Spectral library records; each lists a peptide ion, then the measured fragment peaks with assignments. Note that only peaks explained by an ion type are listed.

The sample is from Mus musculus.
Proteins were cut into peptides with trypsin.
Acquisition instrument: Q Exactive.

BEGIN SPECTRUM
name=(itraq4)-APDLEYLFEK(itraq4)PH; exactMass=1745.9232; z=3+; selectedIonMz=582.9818
#mass;Rel. Int.;ion
102.055;17;imm E
110.071;18;imm H
120.081;93;imm F
136.076;100;imm Y
145.108;38;intact tag
156.077;21;y1
216.145;19;b1
235.119;14;y2-H2O
253.129;18;y2
428.226;42;b3
455.212;13;internal PDLE
541.312;26;b4
549.316;16;internal FEK(itraq4)
654.370;15;y4
670.354;64;b5
801.439;28;y5
833.420;24;b6
END SPECTRUM
Estimated confidence: 99%

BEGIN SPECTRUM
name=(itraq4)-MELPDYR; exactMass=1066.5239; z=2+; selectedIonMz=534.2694
#mass;Rel. Int.;ion
136.076;21;imm Y
145.108;11;intact tag
158.092;4;y1-NH3
175.119;17;y1
213.087;3;internal PD
248.155;4;a1
276.150;6;b1
321.155;9;y2-NH3
338.182;100;y2
376.150;1;internal PDY
377.198;3;a2
405.192;22;b2
490.282;6;a3
518.277;20;b3
550.262;6;y4
663.347;8;y5
730.357;12;b5
792.389;8;y6
END SPECTRUM
Estimated confidence: 99%

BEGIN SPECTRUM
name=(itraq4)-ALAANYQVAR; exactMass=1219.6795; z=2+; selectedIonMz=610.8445
#mass;Rel. Int.;ion
136.076;17;imm Y
145.108;68;intact tag
158.092;19;y1-NH3
175.119;100;y1
188.151;24;a1
216.145;37;b1
246.156;14;y2
329.231;17;b2
400.267;22;b3
456.255;12;y4-NH3
471.305;11;b4
585.348;20;b5
602.330;22;precursor-NH3++
748.408;11;b6
750.388;17;y6
821.426;30;y7
892.462;44;y8
1005.547;47;y9
END SPECTRUM
Estimated confidence: 99%

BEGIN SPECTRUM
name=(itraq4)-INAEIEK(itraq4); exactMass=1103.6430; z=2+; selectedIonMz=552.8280
#mass;Rel. Int.;ion
145.108;100;intact tag
230.198;30;a1
258.193;79;b1
291.215;98;y1
315.129;7;internal NAE
372.236;9;b2
402.246;13;y2-H2O
420.257;28;y2
443.274;13;b3
533.342;30;y3
572.316;23;b4
644.373;8;y4-H2O
662.385;13;y4
733.420;22;y5
830.435;9;y6-NH3
847.464;38;y6
END SPECTRUM
Estimated confidence: 99%

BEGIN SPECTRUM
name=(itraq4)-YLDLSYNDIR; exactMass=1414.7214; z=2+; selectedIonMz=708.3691
#mass;Rel. Int.;ion
136.076;50;imm Y
145.108;37;intact tag
158.092;12;y1-NH3
175.119;60;y1
201.123;8;internal LS
271.176;10;y2-NH3
280.178;8;a1
288.203;100;y2
308.172;21;b1
536.283;39;b3
649.368;8;b4
767.369;15;y6
880.453;25;y7
995.478;14;y8
1108.563;18;y9
END SPECTRUM
Estimated confidence: 99%